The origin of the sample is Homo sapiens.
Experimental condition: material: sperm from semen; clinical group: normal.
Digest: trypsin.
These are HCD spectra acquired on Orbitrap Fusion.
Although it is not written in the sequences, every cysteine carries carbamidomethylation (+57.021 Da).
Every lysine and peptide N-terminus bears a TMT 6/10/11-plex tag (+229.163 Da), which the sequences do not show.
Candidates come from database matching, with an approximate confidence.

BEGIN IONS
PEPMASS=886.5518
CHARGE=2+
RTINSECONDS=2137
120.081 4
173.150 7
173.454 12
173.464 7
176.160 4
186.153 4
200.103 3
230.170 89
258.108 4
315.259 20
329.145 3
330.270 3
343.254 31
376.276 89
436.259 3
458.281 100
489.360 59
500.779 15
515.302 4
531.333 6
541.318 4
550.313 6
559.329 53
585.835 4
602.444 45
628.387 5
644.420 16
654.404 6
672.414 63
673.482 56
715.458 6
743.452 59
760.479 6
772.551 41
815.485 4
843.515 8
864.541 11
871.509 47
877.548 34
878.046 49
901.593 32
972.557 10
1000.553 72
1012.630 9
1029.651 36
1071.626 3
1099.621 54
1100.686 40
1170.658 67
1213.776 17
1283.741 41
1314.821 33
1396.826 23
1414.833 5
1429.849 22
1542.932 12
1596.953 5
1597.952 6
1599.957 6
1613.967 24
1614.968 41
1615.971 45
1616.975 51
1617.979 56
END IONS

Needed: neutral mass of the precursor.
The m/z less the proton mass (1.00728), all multiplied by 2, is 1771.089 Da.

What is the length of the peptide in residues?
Its length is 12 residues.

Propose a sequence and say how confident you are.
LDTLAQEVALLK, 0.99

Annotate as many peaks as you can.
[(200.103, "int AQ"), (230.170, "whole tag"), (258.108, "int QE"), (315.259, "a1"), (329.145, "int AQE"), (343.254, "b1"), (376.276, "y1"), (458.281, "b2"), (489.360, "y2"), (531.333, "a3"), (541.318, "b3-H2O"), (559.329, "b3"), (602.444, "y3"), (644.420, "a4"), (654.404, "b4-H2O"), (672.414, "b4"), (673.482, "y4"), (715.458, "a5"), (743.452, "b5"), (772.551, "y5"), (843.515, "a6"), (871.509, "b6"), (877.548, "parent-H2O 2+"), (878.046, "parent-NH3 2+"), (901.593, "y6"), (972.557, "a7"), (1000.553, "b7"), (1012.630, "y7-NH3"), (1029.651, "y7"), (1071.626, "a8"), (1099.621, "b8"), (1100.686, "y8"), (1170.658, "b9"), (1213.776, "y9"), (1283.741, "b10"), (1314.821, "y10"), (1396.826, "b11"), (1429.849, "y11")]

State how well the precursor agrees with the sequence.
A theoretical m/z of 886.5503 puts the error at +1.7 ppm.

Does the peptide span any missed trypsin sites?
No missed cleavages.

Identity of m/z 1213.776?
The ion observed at m/z 1213.776 is y9. It represents the last 9 residues (LAQEVALLK), charge 1+.